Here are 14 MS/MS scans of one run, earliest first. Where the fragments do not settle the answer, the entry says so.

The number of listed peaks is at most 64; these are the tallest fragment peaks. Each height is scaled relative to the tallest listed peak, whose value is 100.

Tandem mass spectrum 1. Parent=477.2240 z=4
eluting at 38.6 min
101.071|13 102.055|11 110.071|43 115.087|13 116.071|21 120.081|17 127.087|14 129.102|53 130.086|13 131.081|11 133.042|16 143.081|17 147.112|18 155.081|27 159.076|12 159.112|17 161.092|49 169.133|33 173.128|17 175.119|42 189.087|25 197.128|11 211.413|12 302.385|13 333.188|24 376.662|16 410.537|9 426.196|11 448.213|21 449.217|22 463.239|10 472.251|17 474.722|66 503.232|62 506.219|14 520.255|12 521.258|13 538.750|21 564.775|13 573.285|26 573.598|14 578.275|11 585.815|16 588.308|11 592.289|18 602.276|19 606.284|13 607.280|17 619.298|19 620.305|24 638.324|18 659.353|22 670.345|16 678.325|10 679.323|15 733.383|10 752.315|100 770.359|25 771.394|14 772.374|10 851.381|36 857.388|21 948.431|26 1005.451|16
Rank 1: none found
Precursor neutral mass: 1904.867 Da

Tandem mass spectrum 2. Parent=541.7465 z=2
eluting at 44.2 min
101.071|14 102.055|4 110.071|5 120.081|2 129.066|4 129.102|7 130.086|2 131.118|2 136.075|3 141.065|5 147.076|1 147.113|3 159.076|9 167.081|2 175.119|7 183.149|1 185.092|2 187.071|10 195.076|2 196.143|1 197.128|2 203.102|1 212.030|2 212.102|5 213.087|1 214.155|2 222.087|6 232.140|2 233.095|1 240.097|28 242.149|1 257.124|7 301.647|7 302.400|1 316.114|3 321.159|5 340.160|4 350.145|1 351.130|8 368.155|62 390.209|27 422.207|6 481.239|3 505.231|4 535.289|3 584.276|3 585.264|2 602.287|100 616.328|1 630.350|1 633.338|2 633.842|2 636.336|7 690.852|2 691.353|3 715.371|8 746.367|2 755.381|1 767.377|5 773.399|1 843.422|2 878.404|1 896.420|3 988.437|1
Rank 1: GEEMTLTC[Propionamide]K
Chance of being right: 0.40
Alternatives: something unlisted 0.60
Precursor neutral mass: 1081.478 Da
Peak identities: 102.055 [E immonium], 129.102 [y1-18], 130.086 [y1-17], 147.113 [y1], 159.076 [a2], 187.071 [b2], 316.114 [b3], 321.159 [y2], 422.207 [y3], 535.289 [y4], 636.336 [y5], 767.377 [y6], 878.404 [y7-18], 896.420 [y7]

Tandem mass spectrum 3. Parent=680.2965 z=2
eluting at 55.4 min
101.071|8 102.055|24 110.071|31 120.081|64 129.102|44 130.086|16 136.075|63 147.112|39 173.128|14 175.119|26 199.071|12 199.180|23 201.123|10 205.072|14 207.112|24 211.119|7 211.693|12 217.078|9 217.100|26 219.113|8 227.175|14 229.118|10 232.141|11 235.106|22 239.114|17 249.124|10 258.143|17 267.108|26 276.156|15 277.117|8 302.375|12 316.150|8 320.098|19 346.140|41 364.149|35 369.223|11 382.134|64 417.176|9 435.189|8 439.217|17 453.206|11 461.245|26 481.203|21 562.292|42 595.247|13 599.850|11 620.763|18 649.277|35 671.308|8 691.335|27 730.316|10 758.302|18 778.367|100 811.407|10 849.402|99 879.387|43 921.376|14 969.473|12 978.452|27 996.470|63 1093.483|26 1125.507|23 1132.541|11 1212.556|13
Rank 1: [Formyl]-THDVGGYYYEK
Chance of being right: 0.80
Alternatives: T[Formyl]HDVGGYYYEK 0.05; something unlisted 0.15
From protein: Microtubule-associated protein 1B (Map1b, P14873)
Precursor neutral mass: 1358.578 Da
Peak identities, assuming the first: 102.055 [a1], 110.071 [H immonium], 129.102 [y1-18], 130.086 [y1-17], 136.075 [Y immonium], 147.112 [y1], 239.114 [a2], 258.143 [y2-18], 267.108 [b2], 276.156 [y2], 382.134 [b3], 439.217 [y3], 453.206 [a4], 481.203 [b4], 595.247 [b6], 730.316 [a7], 758.302 [b7], 879.387 [y7], 921.376 [b8], 978.452 [y8], 1093.483 [y9]

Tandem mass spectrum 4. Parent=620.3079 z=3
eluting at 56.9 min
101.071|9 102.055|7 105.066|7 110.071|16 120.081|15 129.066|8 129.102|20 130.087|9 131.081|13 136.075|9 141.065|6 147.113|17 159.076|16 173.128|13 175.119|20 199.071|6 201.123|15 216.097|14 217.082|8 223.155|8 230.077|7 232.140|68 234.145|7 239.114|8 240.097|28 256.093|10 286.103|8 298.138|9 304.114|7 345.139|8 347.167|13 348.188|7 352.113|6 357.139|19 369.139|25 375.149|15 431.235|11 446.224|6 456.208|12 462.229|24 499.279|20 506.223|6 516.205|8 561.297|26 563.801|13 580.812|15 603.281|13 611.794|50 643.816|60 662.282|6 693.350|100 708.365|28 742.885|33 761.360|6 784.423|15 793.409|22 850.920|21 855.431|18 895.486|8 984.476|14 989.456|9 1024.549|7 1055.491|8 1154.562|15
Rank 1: ASDTVVC[Carbamidomethyl]EGRPQVLN[Deamidated]GR
Chance of being right: 0.99
Alternatives: n/a
Molecular formula: C75H127N25O28S
Theoretical neutral mass: 1857.9003 Da
Bond coverage: 11 of 16
Precursor neutral mass: 1857.902 Da
Order not fixed by the main ion series: A1-S2, G9-R10, P11-L14
Peak identities: 101.071 [Q immonium], 102.055 [E immonium], 131.081 [a2], 141.065 [b2-18], 159.076 [b2], 173.128 [TV-28 internal], 175.119 [y1], 199.071 [DT-18 internal], 201.123 [TV internal], 217.082 [DT internal], 232.140 [y2], 256.093 [b3-18], 286.103 [SDT-18 internal], 304.114 [SDT internal], 347.167 [y3], 357.139 [b4-18], 375.149 [b4], 456.208 [b5-18], 499.279 [y9^2], 563.801 [y10^2], 643.816 [y11^2], 693.350 [y12^2], 742.885 [y13^2], 784.423 [y7], 793.409 [y14^2], 850.920 [y15^2]

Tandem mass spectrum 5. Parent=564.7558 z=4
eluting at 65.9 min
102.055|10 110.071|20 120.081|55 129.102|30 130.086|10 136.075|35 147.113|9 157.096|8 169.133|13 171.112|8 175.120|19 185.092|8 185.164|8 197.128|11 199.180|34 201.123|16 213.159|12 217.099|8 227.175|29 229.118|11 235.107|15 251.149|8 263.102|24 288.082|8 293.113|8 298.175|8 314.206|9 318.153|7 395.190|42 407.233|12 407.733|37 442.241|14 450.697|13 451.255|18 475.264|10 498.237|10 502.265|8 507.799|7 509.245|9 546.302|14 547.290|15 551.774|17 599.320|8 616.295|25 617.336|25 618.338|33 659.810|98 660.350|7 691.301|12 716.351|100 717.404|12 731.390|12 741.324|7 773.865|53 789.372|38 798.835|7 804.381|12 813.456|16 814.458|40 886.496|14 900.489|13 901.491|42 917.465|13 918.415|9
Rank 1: TTLAC[Carbamidomethyl]LN[Deamidated]GDYEVEPGHGHER
Chance of being right: 0.40
Alternatives: something unlisted 0.60
Precursor neutral mass: 2254.994 Da
Peak identities: 102.055 [E immonium], 110.071 [H immonium], 136.075 [Y immonium], 175.120 [y1], 185.092 [b2-18], 298.175 [b3-18], 318.153 [y5^2], 395.190 [y7^2], 498.237 [y4], 509.245 [y9^2], 741.324 [y13^2], 789.372 [y7], 798.835 [y14^2], 918.415 [y8]

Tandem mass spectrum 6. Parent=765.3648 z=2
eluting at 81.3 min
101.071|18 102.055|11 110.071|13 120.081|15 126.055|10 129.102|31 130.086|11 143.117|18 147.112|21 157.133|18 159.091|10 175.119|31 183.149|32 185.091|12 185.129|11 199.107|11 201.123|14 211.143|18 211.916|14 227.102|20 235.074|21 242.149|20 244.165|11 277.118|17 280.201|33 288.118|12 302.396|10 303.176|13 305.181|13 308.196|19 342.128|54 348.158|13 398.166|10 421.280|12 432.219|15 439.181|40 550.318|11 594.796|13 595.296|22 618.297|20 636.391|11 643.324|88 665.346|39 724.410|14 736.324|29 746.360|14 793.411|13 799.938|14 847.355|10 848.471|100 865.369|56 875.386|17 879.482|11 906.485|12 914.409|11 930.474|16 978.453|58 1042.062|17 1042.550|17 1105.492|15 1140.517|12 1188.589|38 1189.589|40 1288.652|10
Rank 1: [Formyl]-TDPPIIEGNMESAK
Chance of being right: 0.90
Alternatives: n/a
Molecular formula: C64H104N16O25S
Theoretical neutral mass: 1528.7079 Da
Bond coverage: 8 of 13
Precursor neutral mass: 1528.715 Da
Order not fixed by the main ion series: T1-D2, G8-E11, S12-A13
Peak identities: 102.055 [a1], 129.102 [y1-18], 130.086 [y1-17], 147.112 [y1], 201.123 [y2-17], 288.118 [ESA internal], 305.181 [y3], 308.196 [PPI internal], 342.128 [b3], 421.280 [PPII internal], 439.181 [b4], 550.318 [PPIIE internal], 594.796 [y11^2], 643.324 [y12^2], 665.346 [b6], 736.324 [y7], 847.355 [y8-18], 865.369 [y8], 978.453 [y9], 1188.589 [y11], 1189.589 [y11 isotope]

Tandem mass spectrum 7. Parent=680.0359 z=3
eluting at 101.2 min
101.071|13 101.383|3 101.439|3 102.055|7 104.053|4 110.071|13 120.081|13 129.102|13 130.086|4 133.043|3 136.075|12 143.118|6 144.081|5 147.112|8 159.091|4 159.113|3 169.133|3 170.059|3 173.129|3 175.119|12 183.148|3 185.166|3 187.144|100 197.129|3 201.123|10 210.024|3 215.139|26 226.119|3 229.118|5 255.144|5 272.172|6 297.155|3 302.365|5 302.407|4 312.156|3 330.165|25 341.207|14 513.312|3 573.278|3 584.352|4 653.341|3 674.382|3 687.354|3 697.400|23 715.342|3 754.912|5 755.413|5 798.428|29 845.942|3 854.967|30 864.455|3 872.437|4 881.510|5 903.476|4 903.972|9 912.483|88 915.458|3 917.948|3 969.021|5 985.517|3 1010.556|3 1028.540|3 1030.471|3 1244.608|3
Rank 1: TLDISN[Deamidated]NRLESLPAQLPR
Chance of being right: 0.95
Alternatives: TLDISNN[Deamidated]RLESLPAQLPR 0.05
Molecular formula: C87H148N26O30
Theoretical neutral mass: 2037.0855 Da
Bond coverage: 15 of 17
Precursor neutral mass: 2037.086 Da
Order not fixed by the main ion series: N7-R8, Q15-L16
Peak identities, assuming the first: 101.071 [Q immonium], 102.055 [E immonium], 173.129 [IS-28 internal], 175.119 [y1], 187.144 [a2], 197.129 [b2-18], 201.123 [IS internal], 215.139 [b2], 229.118 [LD internal], 255.144 [y2-17], 272.172 [y2], 297.155 [PAQ internal], 312.156 [b3-18], 330.165 [b3], 341.207 [y6^2], 513.312 [y4], 584.352 [y5], 697.400 [y12^2], 754.912 [y13^2], 755.413 [y13^2 isotope], 798.428 [y14^2], 854.967 [y15^2], 881.510 [y8], 903.476 [y16-18^2], 903.972 [y16-17^2], 912.483 [y16^2], 915.458 [b8], 969.021 [y17^2], 1010.556 [y9], 1028.540 [b9], 1244.608 [b11]

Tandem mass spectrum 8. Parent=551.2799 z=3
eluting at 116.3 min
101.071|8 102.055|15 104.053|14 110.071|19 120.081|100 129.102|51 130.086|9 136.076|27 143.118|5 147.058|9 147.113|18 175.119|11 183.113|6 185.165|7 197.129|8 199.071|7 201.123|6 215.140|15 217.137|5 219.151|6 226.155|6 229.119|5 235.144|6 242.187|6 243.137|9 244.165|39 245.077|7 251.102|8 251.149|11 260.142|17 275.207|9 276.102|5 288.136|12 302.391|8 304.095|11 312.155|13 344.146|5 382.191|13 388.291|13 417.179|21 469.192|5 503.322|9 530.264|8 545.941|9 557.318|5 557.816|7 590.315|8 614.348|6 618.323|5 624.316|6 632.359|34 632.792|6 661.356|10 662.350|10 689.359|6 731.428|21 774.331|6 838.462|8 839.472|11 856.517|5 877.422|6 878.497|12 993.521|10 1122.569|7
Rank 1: LC[Carbamidomethyl]E[Methyl]LEDFVEDLKK
Chance of being right: 0.70
Alternatives: something unlisted 0.30
Precursor neutral mass: 1650.818 Da
Peak identities: 102.055 [E immonium], 120.081 [F immonium], 129.102 [y1-18], 130.086 [y1-17], 147.113 [y1], 275.207 [y2], 344.146 [VED internal], 388.291 [y3], 417.179 [b3], 503.322 [y4], 530.264 [b4], 614.348 [y5-18], 618.323 [y10^2], 632.359 [y5], 731.428 [y6], 774.331 [b6], 878.497 [y7], 993.521 [y8], 1122.569 [y9]

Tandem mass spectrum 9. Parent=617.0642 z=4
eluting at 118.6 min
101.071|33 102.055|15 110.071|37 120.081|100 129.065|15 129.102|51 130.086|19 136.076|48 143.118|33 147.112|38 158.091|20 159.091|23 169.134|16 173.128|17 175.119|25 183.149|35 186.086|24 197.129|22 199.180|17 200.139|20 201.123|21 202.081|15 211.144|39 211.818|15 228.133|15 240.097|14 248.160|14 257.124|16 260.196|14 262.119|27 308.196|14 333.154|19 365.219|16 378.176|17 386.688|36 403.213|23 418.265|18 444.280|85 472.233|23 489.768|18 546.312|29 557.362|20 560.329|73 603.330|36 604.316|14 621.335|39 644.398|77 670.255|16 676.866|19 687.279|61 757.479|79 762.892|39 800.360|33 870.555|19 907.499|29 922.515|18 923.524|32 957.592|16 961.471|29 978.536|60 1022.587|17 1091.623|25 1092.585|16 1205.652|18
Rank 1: no confident match
Precursor neutral mass: 2464.228 Da

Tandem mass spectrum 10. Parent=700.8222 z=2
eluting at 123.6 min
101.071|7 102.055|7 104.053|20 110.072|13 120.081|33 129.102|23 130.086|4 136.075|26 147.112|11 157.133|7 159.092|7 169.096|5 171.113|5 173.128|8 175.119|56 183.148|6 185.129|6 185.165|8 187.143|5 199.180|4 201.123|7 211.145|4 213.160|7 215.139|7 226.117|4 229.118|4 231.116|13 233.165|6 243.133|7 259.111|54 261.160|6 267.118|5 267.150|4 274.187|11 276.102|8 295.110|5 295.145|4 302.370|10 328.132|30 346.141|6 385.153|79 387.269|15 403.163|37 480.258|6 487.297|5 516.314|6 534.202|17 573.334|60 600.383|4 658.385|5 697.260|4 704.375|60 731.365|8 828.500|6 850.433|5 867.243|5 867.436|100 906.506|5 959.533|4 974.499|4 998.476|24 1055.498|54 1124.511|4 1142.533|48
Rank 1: [Formyl]-MVSGMYMGELVR
Chance of being right: 0.85
Alternatives: something unlisted 0.15
Molecular formula: C59H97N15O18S3
Theoretical neutral mass: 1399.6298 Da
Bond coverage: 10 of 11
Precursor neutral mass: 1399.630 Da
Order not fixed by the main ion series: M1-V2
Peak identities: 102.055 [E immonium], 104.053 [M immonium], 136.075 [Y immonium], 175.119 [y1], 185.165 [LV-28 internal], 213.160 [LV internal], 215.139 [EL-28 internal], 231.116 [a2], 243.133 [EL internal], 259.111 [b2], 267.118 [MY-28 internal], 274.187 [y2], 276.102 [SGM internal], 295.110 [MY internal], 328.132 [b3-18], 346.141 [b3], 385.153 [b4-18], 387.269 [y3], 403.163 [b4], 516.314 [y4], 534.202 [b5], 573.334 [y5], 697.260 [b6], 704.375 [y6], 867.436 [y7], 998.476 [y8], 1055.498 [y9], 1124.511 [y10-18], 1142.533 [y10]

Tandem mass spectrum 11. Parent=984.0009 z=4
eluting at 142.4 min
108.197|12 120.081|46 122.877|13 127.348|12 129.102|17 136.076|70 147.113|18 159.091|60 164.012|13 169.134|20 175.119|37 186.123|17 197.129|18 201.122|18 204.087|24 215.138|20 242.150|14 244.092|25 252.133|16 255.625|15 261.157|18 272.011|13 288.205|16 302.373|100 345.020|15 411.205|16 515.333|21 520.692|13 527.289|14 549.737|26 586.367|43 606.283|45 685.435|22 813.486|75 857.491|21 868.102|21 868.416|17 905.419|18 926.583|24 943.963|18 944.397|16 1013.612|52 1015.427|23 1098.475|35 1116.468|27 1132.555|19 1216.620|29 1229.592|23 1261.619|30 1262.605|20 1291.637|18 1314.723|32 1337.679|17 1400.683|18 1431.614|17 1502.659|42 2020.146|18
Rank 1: HIC[Propionamide]PDGSYATLSDAPTAITGVIGGSYSDVSIQVANLLR
Chance of being right: 0.35
Alternatives: something unlisted 0.65
Precursor neutral mass: 3931.974 Da
Peak identities: 136.076 [Y immonium], 175.119 [y1], 197.129 [TL-18 internal], 201.122 [LS internal], 215.138 [TL internal], 242.150 [IQ internal], 288.205 [y2], 515.333 [y4], 549.737 [b10-18^2], 586.367 [y5], 606.283 [b11-18^2], 685.435 [y6], 813.486 [y7], 926.583 [y8], 944.397 [b8], 1013.612 [y9], 1015.427 [b9], 1098.475 [b10-18], 1116.468 [b10], 1229.592 [b11], 1314.723 [y12], 1431.614 [b13], 1502.659 [b14]

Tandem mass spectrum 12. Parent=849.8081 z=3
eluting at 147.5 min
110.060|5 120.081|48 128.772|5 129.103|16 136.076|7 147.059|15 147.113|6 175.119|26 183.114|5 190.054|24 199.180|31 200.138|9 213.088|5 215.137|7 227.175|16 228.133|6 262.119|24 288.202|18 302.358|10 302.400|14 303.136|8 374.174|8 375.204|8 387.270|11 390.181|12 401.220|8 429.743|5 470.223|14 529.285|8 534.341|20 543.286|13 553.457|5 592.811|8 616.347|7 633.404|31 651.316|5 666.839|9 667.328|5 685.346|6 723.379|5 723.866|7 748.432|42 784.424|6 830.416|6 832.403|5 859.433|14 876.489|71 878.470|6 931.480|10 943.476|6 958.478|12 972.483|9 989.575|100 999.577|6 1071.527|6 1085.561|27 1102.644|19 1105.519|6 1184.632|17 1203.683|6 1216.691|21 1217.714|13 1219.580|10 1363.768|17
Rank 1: LIC[Carbamidomethyl]SK[Methyl]PDSGLVFNILQDVFVLR
Chance of being right: 0.65
Alternatives: LIC[Carbamidomethyl]SKPD[Methyl]SGLVFNILQDVFVLR 0.20; something unlisted 0.15
From protein: Semaphorin-4D (Sema4d, O09126)
Precursor neutral mass: 2546.402 Da
Peak identities, assuming the first: 120.081 [F immonium], 175.119 [y1], 199.180 [a2], 200.138 [NI-28 internal], 213.088 [PD internal], 227.175 [b2], 228.133 [NI internal], 262.119 [FN internal], 288.202 [y2], 375.204 [FNI internal], 387.270 [y3], 390.181 [C[Carbamidomethyl]SK[Methyl] internal], 429.743 [y7-18^2], 470.223 [PDSGL internal], 534.341 [y4], 543.286 [b10^2], 592.811 [b11^2], 616.347 [b5], 633.404 [y5], 723.379 [b13^2], 748.432 [y6], 876.489 [y7], 972.483 [b9], 989.575 [y8], 1085.561 [b10], 1102.644 [y9], 1184.632 [b11], 1216.691 [y10], 1217.714 [y10 isotope], 1363.768 [y11]

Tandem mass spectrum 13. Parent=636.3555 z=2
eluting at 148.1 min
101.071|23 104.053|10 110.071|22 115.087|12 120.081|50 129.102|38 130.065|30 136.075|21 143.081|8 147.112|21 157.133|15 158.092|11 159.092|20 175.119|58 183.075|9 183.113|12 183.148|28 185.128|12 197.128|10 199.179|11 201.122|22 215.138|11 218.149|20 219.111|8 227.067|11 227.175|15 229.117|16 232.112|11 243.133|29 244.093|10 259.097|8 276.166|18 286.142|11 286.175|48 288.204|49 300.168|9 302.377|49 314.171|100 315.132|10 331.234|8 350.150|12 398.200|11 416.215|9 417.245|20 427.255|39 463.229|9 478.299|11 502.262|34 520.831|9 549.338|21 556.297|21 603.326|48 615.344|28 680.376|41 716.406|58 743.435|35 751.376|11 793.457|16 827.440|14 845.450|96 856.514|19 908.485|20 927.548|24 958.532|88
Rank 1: [Formyl]-TALLELWELR
Chance of being right: 0.90
Alternatives: n/a
Molecular formula: C59H94N14O17
Theoretical neutral mass: 1270.6921 Da
Bond coverage: 7 of 9
From protein: Spectrin alpha chain, non-erythrocytic 1 (Sptan1, P16546)
Precursor neutral mass: 1270.696 Da
Order not fixed by the main ion series: T1-L3
Peak identities: 157.133 [AL-28 internal], 158.092 [y1-17], 159.092 [W immonium], 175.119 [y1], 183.075 [b2-18], 185.128 [AL internal], 199.179 [LL-28 internal], 215.138 [LE-28 internal], 227.175 [LL internal], 243.133 [LE internal], 286.175 [a3], 288.204 [y2], 300.168 [LW internal], 314.171 [b3], 417.245 [y3], 427.255 [b4], 556.297 [b5], 603.326 [y4], 716.406 [y5], 827.440 [y6-18], 845.450 [y6], 958.532 [y7]

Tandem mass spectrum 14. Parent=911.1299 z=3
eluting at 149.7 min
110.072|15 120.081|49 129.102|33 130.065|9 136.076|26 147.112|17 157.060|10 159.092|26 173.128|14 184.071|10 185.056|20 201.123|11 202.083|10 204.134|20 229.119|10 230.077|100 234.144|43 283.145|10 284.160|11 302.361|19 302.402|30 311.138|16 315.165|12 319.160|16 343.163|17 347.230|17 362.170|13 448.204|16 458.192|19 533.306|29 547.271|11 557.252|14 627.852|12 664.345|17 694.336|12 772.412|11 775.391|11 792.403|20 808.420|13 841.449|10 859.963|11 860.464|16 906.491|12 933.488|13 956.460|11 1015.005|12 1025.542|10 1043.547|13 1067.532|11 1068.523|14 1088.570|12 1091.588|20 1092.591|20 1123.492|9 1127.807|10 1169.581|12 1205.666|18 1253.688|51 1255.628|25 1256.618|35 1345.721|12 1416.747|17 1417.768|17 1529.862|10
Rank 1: N[Deamidated]NIDVFYFSTLYPLHVLFVEDGK
Chance of being right: 0.55
Alternatives: NN[Deamidated]IDVFYFSTLYPLHVLFVEDGK 0.40
Precursor neutral mass: 2730.368 Da
Peak identities, assuming the first: 110.072 [H immonium], 120.081 [F immonium], 129.102 [y1-18], 136.076 [Y immonium], 147.112 [y1], 201.123 [ID-28 internal], 202.083 [a2], 204.134 [y2], 229.119 [ID internal], 230.077 [b2], 283.145 [FY-28 internal], 311.138 [FY internal], 315.165 [a3], 319.160 [y3], 343.163 [b3], 362.170 [DVF internal], 448.204 [y4], 458.192 [b4], 547.271 [y5], 557.252 [b5], 694.336 [y6], 906.491 [y8], 1025.542 [y9-18], 1043.547 [y9], 1253.688 [y11], 1255.628 [b21-18^2], 1416.747 [y12], 1417.768 [y12 isotope]

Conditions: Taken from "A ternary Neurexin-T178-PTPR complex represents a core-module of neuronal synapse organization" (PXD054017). Species in the dataset: Mus musculus and Rattus norvegicus. Sample conditions: material: brain membrane fraction; treatment: none (input membranes); method: Q Exactive HF-X, HCD top25. Cleavage enzyme: trypsin. The method of fragmentation was HCD.